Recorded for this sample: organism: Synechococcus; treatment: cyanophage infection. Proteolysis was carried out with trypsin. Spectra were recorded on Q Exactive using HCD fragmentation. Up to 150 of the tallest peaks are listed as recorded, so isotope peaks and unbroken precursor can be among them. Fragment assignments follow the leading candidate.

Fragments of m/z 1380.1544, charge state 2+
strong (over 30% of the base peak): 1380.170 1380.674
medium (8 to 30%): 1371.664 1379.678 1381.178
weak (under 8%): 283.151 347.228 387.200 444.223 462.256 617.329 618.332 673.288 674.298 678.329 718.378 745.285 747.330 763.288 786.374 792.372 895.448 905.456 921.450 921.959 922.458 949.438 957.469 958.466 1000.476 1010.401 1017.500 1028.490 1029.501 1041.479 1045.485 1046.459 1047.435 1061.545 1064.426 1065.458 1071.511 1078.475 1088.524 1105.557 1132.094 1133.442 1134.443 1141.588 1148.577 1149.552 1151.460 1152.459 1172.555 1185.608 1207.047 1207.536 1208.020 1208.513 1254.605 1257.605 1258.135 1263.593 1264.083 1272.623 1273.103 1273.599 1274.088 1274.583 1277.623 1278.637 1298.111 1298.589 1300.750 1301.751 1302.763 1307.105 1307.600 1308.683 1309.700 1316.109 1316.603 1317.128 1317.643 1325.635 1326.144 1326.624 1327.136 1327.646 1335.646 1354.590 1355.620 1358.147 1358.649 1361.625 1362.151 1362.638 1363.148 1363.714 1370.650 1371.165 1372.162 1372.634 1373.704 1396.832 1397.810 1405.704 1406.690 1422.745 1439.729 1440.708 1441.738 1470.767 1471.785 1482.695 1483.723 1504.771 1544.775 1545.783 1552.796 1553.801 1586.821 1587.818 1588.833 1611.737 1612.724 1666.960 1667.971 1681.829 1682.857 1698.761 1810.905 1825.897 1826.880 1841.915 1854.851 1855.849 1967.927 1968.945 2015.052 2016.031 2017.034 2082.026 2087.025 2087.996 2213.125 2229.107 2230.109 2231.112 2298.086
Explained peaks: -
Hits: unassigned